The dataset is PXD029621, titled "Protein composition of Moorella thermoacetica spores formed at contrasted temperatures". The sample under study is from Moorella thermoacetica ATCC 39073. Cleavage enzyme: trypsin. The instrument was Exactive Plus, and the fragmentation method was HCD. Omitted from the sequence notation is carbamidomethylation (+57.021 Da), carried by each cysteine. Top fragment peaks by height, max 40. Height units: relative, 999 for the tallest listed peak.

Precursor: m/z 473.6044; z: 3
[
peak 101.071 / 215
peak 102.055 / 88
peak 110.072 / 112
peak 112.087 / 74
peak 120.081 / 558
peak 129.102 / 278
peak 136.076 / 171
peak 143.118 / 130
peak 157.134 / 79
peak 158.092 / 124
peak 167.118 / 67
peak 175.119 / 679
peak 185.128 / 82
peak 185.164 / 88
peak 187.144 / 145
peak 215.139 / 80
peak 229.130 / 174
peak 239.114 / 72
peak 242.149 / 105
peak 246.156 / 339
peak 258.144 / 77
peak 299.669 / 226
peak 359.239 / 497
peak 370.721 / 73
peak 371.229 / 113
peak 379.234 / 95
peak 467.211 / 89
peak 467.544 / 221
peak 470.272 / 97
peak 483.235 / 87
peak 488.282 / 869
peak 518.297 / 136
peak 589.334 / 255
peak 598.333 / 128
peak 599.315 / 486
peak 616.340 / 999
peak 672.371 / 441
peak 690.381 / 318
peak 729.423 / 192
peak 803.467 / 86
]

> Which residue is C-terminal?
Arginine [R].

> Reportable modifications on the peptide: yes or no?
No, there is none to report.

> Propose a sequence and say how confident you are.
KELFATLQELAR (0.99)

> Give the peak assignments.
101.071 is imm Q | 102.055 is imm E | 112.087 is imm R-NH3 | 120.081 is imm F | 157.134 is internal LA-CO | 158.092 is y1-NH3+ | 175.119 is y1+ | 185.128 is internal LA | 187.144 is internal TL-CO | 215.139 is internal TL | 229.130 is y2-NH3+ | 242.149 is internal LQ | 246.156 is y2+ | 258.144 is b2+ | 299.669 is y5-H2O++ | 359.239 is y3+ | 371.229 is b3+ | 470.272 is y4-H2O+ | 488.282 is y4+ | 518.297 is b4+ | 589.334 is b5+ | 598.333 is y5-H2O+ | 599.315 is y5-NH3+ | 616.340 is y5+ | 672.371 is b6-H2O+ | 690.381 is b6+ | 729.423 is y6+ | 803.467 is b7+

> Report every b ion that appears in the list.
b2, b3, b4, b5, b6 and b7.

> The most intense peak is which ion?
The ion y5+ accounts for m/z 616.340: the last 5 residues (QELAR), charge 1+.